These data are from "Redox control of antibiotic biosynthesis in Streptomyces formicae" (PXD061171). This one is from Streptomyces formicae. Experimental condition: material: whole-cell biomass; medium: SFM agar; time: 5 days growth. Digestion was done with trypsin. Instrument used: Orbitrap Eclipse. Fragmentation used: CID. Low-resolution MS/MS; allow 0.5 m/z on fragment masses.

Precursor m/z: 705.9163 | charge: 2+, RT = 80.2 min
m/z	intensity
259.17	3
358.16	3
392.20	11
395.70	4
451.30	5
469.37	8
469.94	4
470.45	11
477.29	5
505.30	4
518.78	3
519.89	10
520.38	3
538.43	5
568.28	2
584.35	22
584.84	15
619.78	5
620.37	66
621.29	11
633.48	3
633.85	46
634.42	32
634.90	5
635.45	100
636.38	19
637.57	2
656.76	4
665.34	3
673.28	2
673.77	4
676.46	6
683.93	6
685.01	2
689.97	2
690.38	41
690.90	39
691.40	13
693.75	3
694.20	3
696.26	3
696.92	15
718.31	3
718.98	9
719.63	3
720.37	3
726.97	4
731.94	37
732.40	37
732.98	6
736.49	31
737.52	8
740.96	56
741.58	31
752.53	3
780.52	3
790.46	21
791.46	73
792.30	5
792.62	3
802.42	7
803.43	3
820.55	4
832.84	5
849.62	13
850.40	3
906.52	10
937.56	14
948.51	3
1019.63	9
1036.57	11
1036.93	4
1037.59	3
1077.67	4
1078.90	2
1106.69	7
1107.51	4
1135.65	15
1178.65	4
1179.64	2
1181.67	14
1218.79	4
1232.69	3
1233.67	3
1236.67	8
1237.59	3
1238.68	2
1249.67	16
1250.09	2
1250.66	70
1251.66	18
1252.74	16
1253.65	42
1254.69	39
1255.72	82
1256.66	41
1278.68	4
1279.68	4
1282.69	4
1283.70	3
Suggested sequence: (tmtpro)-SIDAVFVVTR (99%)
Modified residues: a TMTpro tag on the N-terminus
Calculated mass: 1409.8203 Da
Error: -1.6 ppm
Share of listed intensity explained: 21%
Bonds covered: 9 of 9
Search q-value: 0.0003
From protein: Myo-inositol 2-dehydrogenase (KY5_0161c, A0A291Q0G0)
Location: 470-479
Annotation:
mz,ion
791.46,y7+
620.37,b3+
790.46,b5+
1135.65,b8+
696.92,p-H2O++
937.56,b6+
691.40,b4+
1036.57,b7+
392.20,b1+
906.52,y8+
1019.63,y9+
1236.67,b9+
477.29,a2+
792.30,y7+ isotope
505.30,b2+
358.16,y3-NH3+
1237.59,b9+ isotope
259.17,y2-NH3+
720.37,y6+
673.28,b4-H2O+